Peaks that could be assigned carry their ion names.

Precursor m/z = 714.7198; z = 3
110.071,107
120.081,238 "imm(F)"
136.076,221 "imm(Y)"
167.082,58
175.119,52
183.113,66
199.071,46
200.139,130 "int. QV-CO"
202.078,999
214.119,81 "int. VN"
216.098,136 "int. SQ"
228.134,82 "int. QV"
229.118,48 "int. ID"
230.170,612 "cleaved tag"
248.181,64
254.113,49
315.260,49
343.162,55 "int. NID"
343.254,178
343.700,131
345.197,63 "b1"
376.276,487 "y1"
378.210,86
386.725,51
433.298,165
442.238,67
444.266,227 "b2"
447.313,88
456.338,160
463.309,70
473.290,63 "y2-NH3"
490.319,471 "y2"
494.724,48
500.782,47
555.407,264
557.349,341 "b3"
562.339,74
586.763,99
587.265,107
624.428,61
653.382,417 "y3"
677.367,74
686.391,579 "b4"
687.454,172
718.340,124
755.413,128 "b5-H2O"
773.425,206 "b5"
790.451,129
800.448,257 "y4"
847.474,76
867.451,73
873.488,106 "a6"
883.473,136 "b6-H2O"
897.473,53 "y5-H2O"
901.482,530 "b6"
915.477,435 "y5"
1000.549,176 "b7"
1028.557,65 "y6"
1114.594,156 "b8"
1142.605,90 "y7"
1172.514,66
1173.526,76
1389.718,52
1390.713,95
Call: (tmt)-DVLESQVNIDFYNK(tmt) (high)
Modified residues: a TMT 6/10/11-plex tag on the N-terminus and a TMT 6/10/11-plex tag on K14 | Calculated monoisotopic mass: 2141.1410 Da | Precursor error: -1.6 ppm | Share of listed intensity explained: 62% | Bonds covered: 13 of 13 | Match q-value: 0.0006 | Observed mass: 2141.138 Da | Order taken from the database: none

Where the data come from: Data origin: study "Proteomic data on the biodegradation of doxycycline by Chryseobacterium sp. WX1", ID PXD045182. Source organism: Chryseobacterium sp. P567. Digested with trypsin. Peptides were fragmented with HCD and the spectra were recorded on Orbitrap Exploris 480.